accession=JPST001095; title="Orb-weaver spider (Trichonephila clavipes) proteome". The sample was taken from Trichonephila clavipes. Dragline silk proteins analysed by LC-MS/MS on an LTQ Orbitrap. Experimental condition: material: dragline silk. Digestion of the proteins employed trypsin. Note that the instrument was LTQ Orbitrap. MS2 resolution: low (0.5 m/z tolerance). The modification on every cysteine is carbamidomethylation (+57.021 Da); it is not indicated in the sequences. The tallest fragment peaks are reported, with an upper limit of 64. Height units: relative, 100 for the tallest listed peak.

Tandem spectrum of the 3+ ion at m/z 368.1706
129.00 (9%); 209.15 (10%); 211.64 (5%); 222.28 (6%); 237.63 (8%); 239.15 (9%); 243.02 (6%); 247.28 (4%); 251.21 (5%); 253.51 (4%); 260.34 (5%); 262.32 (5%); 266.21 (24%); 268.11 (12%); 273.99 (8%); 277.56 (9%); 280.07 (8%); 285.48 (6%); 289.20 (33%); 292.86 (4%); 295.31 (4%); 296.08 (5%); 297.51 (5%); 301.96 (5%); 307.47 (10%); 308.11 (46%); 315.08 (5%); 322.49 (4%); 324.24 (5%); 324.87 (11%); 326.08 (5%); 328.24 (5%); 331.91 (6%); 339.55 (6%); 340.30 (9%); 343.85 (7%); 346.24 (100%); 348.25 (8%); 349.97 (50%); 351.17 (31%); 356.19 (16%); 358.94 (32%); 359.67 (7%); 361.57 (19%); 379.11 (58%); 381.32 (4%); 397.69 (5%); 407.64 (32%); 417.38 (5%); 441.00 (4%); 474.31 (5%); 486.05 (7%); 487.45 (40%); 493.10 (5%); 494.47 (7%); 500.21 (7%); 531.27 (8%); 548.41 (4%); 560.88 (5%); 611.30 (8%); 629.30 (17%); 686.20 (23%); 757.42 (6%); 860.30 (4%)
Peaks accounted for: 289.20 [y3], 346.24 [y4], 417.38 [y5], 209.15 [y5^2], 474.31 [y6], 237.63 [y6^2], 531.27 [y7], 266.21 [y7^2], 487.45 [y14^2], 129.00 [b2], 251.21 [b8^2], 629.30 [b10], 686.20 [b11], 757.42 [b12], 379.11 [b12^2], 407.64 [b13^2], 277.56 [b9-H2O^2], 611.30 [b10-H2O]
Likeliest peptide: GAGGGGSGAGGAGGGR
Confidence: 99%
Modifications: none | Monoisotopic mass: 1101.4911 Da | Cleavages seen: 7 of 15 | Precursor neutral mass: 1101.490 Da | Residues the ladder does not order: G1-A2, G3-G8, G14-R16